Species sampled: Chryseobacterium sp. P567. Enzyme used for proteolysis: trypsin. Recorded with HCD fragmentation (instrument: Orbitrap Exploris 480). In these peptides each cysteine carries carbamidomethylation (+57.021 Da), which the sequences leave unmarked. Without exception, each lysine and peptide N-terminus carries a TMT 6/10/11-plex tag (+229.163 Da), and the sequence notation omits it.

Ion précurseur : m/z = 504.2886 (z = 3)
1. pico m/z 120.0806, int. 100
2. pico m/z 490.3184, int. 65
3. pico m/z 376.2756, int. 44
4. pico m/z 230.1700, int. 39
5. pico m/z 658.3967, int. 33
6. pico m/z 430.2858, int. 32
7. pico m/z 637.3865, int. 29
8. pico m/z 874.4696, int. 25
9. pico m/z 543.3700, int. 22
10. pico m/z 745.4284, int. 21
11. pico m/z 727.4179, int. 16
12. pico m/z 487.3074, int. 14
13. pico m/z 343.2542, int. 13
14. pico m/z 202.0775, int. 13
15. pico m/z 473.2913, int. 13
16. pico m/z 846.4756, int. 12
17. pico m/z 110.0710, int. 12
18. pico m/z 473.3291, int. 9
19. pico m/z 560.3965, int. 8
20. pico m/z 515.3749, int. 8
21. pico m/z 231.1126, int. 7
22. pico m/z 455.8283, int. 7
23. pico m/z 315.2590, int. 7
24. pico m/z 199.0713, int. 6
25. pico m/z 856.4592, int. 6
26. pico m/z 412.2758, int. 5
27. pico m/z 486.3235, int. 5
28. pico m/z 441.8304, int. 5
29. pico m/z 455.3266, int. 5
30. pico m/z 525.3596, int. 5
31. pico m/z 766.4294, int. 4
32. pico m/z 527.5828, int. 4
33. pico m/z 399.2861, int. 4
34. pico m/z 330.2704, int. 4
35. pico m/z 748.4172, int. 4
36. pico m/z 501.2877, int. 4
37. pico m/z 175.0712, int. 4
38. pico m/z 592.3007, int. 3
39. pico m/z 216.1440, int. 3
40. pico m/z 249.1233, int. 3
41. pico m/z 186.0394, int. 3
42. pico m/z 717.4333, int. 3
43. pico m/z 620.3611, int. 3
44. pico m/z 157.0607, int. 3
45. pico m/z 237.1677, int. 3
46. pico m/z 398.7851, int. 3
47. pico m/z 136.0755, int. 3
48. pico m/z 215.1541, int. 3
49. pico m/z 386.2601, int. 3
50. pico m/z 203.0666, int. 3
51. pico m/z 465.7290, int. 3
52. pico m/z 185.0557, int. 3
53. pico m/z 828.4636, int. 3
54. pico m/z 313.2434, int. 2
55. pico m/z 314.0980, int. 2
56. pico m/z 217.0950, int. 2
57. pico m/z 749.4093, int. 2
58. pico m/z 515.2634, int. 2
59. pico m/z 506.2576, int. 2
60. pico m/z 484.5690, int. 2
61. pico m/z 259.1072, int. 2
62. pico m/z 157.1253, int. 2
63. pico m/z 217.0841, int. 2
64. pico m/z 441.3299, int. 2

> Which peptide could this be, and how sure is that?
#1 ISIN(deam)SEFNK	99%

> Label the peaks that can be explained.
imm F = 120.0806, N(deam)S-CO internal = 175.0712, N(deam)S-H2O internal = 185.0557, N(deam)S internal = 203.0666, intact tag = 230.1700, a1 = 315.2590, b1 = 343.2542, y1 = 376.2756, b2-H2O = 412.2758, b2 = 430.2858, y2-NH3 = 473.2913, y2 = 490.3184, a3 = 515.3749, b3-H2O = 525.3596, b3 = 543.3700, y3-NH3 = 620.3611, y3 = 637.3865, b4 = 658.3967, a5 = 717.4333, b5-H2O = 727.4179, b5 = 745.4284, y4-H2O = 748.4172, y4-NH3 = 749.4093, y4 = 766.4294, a6 = 846.4756, b6-H2O = 856.4592, b6 = 874.4696

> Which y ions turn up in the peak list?
y1, y2, y3 and y4.

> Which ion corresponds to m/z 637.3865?
m/z 637.3865, ion y3, the last 3 residues (FNK), charge 1+.

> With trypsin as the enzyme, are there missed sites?
The peptide contains none.

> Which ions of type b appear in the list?
b1, b2, b3, b4, b5 and b6.